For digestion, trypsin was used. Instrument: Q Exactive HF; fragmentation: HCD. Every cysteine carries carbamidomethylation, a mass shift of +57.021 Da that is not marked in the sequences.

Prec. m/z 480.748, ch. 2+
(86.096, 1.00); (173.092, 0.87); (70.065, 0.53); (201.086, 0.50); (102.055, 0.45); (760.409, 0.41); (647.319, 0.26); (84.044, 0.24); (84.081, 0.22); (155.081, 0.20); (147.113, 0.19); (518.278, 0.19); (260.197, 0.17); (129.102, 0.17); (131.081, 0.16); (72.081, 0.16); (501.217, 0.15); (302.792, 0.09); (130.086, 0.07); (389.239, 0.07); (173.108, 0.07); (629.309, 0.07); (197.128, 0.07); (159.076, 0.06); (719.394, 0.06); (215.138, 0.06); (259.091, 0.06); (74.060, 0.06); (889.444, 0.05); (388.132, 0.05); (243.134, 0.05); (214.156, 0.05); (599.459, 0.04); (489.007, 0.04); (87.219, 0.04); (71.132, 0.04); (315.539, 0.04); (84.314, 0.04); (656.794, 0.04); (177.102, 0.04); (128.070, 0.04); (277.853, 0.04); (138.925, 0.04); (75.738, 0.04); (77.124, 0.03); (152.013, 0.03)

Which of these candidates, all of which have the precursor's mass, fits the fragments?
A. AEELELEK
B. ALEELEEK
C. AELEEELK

Pick C, AELEEELK. Count the b and y ions that match: 6 for A, 4 for B and 8 for C.

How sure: 99%
Identified fragments:
- immonium E-H2O, 84.044
- immonium K-NH3, 84.081
- immonium L/I, 86.096
- immonium E, 102.055
- y1-H2O, 129.102
- y1-NH3, 130.086
- y1, 147.113
- a2, 173.092
- b2, 201.086
- EL-CO internal, 215.138
- EL internal, 243.134
- EE internal, 259.091
- y2, 260.197
- EEE internal, 388.132
- y3, 389.239
- ELEE internal, 501.217
- y4, 518.278
- y5-H2O, 629.309
- y5, 647.319
- y6, 760.409
- y7, 889.444